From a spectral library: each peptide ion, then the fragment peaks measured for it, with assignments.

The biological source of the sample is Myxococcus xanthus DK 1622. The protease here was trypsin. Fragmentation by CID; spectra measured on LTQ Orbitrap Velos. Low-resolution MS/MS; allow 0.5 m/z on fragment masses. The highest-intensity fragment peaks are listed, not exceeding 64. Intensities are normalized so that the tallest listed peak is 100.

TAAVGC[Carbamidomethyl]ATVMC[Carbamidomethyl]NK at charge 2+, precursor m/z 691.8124
```text
244.05 13 [b3],
249.04 9,
277.07 8,
286.09 6,
315.13 8,
343.26 9 [b4],
381.20 6,
382.07 15,
399.22 19,
421.22 18 [y3],
480.24 6,
518.31 8,
542.31 6 [b6-H2O],
552.27 37 [y4],
553.21 7 [y4+i],
553.95 5,
560.29 12 [b6],
561.30 5 [b6+i],
570.54 13 [y10^2],
597.36 5,
606.04 30 [y11^2],
613.27 6 [b7-H2O],
614.35 6,
617.33 7,
618.52 10,
625.26 8,
628.14 11,
631.36 8 [b7],
632.81 11,
638.29 9,
641.78 6,
646.63 16,
647.56 21,
648.31 9,
651.34 20 [y5],
655.30 5,
656.37 7,
657.38 12,
658.42 8,
660.25 18,
661.24 9,
665.40 6,
668.46 14,
669.58 100,
673.39 30,
674.39 72,
675.40 59,
676.33 8,
681.57 7,
682.65 60 [p-H2O^2],
752.37 19 [y6],
813.46 16 [b9-H2O],
823.39 15 [y7],
824.43 7 [y7+i],
831.55 11 [b9],
832.40 9,
962.39 8 [b10],
983.44 15 [y8],
984.42 8 [y8+i],
1040.48 69 [y9],
1041.49 30 [y9+i],
1122.49 6,
1139.58 11 [y10],
1140.75 6 [y10+i]
```
Posterior probability: 99%

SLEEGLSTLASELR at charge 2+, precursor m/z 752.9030
```text
288.38 13 [y2],
374.30 12,
456.29 15,
459.28 24 [b4],
487.31 30 [y4-NH3],
498.35 13 [b5-H2O],
504.31 43 [y4],
551.25 12,
560.37 16,
569.40 17,
570.32 23,
575.35 55 [y5],
588.40 22 [y11^2],
601.48 11 [a6],
611.52 22,
612.52 12,
620.51 11,
621.41 15,
629.50 28 [b6],
630.43 20,
638.38 22,
639.43 43,
640.59 31,
641.45 21,
653.15 16 [y12^2],
688.42 32 [y6],
698.93 14,
707.43 12,
708.43 13,
709.43 22 [y13^2],
716.43 18 [b7],
723.01 21,
725.54 16,
726.68 11,
731.36 20,
734.45 14,
735.34 100,
736.58 27,
743.82 19 [p-H2O^2],
744.52 13,
789.54 34 [y7],
790.56 15 [y7+i],
840.63 13,
858.81 13,
864.71 30,
865.63 49,
866.61 31,
876.65 82 [y8],
877.57 33 [y8+i],
884.80 13,
912.52 16 [b9-H2O],
917.61 54,
918.65 68,
919.69 15,
930.59 12 [b9],
964.93 16,
983.70 13,
989.65 14 [y9],
1001.77 18,
1030.67 13,
1046.66 30 [y10],
1047.73 18 [y10+i],
1054.81 20,
1175.74 17 [y11]
```
Posterior probability: 90%

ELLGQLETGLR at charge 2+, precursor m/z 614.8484
```text
197.29 9,
215.14 16 [a2],
225.09 6 [b2-H2O],
242.15 13,
243.28 17 [b2],
299.16 21,
310.33 7,
327.29 16 [y3-H2O],
338.25 19 [b3-H2O],
341.46 21,
345.26 19 [y3],
355.25 19,
356.27 16 [b3],
395.31 13 [b4-H2O],
412.33 7,
426.44 8,
446.38 57 [y4],
447.47 10 [y4+i],
454.56 26,
455.59 9,
456.56 9,
493.81 52 [y9^2],
494.63 20,
516.41 8,
522.36 6,
523.32 38 [b5-H2O],
524.40 16,
529.38 22,
541.40 12 [b5],
557.42 9 [y5-H2O],
566.46 6,
569.37 25,
570.52 6,
571.58 8,
575.36 74 [y5],
576.33 13 [y5+i],
596.40 13,
597.19 44,
598.50 7,
605.63 17,
636.43 39 [b6-H2O],
637.51 8 [b6-H2O+i],
654.45 11 [b6],
661.44 67,
688.49 100 [y6],
689.41 25 [y6+i],
765.44 12 [b7-H2O],
776.42 69,
783.56 12 [b7],
798.26 8,
816.50 18 [y7],
817.79 7,
856.73 7,
866.68 8,
873.59 93 [y8],
874.55 35 [y8+i],
875.71 69,
908.77 6,
909.60 6,
910.68 9,
986.69 28 [y9],
987.64 12 [y9+i],
988.61 11,
1043.76 6
```
Posterior probability: 99%

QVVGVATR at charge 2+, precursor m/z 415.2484
```text
157.25 1,
171.07 3,
175.25 3 [y1],
182.99 2,
185.20 3,
200.26 2,
220.11 4,
227.15 1,
228.14 4 [b2],
243.18 2,
244.25 3,
264.15 3,
265.07 3,
276.13 2,
282.20 1,
283.04 1,
294.13 1,
300.09 2,
301.71 9 [y6^2],
310.15 3 [b3-NH3],
326.95 6,
328.02 2,
330.29 2,
347.20 30 [y3],
348.19 2,
358.04 1,
367.31 3,
369.13 2,
371.10 2,
372.00 1,
384.61 2,
386.05 2,
387.21 2,
388.02 2,
391.91 2,
393.01 6,
396.09 1,
396.78 3,
397.43 3,
398.15 6,
399.47 3,
400.22 2,
405.60 9,
406.27 100 [p-H2O^2],
406.93 8,
438.22 7,
466.24 17 [b5-NH3],
467.28 2 [b5-NH3+i],
503.28 7 [y5],
529.11 2,
536.62 1,
537.62 2,
560.51 2,
561.34 1,
572.58 2,
587.48 4,
588.40 1,
602.41 10 [y6],
603.41 2 [y6+i],
646.31 10,
656.46 2,
659.37 10,
660.52 2,
673.57 1
```
Posterior probability: 99%

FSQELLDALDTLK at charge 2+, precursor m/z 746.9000
```text
345.32 9 [b3-H2O],
361.34 10 [y3],
371.25 6,
377.17 35,
401.22 5,
458.28 9 [y4-H2O],
476.29 44 [y4],
477.49 9,
490.24 9,
492.20 15 [b4],
511.33 6,
529.35 13,
530.30 6,
577.16 6,
582.46 5,
587.45 12 [b5-H2O],
589.36 24 [y5],
590.62 7,
605.37 27 [b5],
606.55 7 [b5+i],
621.12 28,
630.19 20 [y11^2],
651.97 5,
654.26 18,
660.43 31 [y6],
672.53 6,
673.38 8 [y12^2],
674.24 5,
678.54 6,
691.42 5,
700.46 12 [b6-H2O],
701.56 11,
702.52 11,
712.66 9,
718.41 38 [b6],
719.35 11 [b6+i],
720.46 10,
721.38 7,
728.39 19,
729.39 31,
757.46 6 [y7-H2O],
775.47 90 [y7],
776.64 26 [y7+i],
833.53 12 [b7],
854.62 83,
855.69 8,
870.74 6,
888.59 100 [y8],
889.58 25 [y8+i],
904.56 10 [b8],
909.70 18,
954.65 15,
978.57 6,
1001.69 44 [y9],
1002.62 11 [y9+i],
1017.57 29 [b9],
1018.61 12 [b9+i],
1019.50 6,
1020.14 8,
1130.71 13 [y10],
1131.66 9 [y10+i],
1133.01 15,
1258.83 6 [y11],
1346.79 6 [b12]
```
Posterior probability: 99%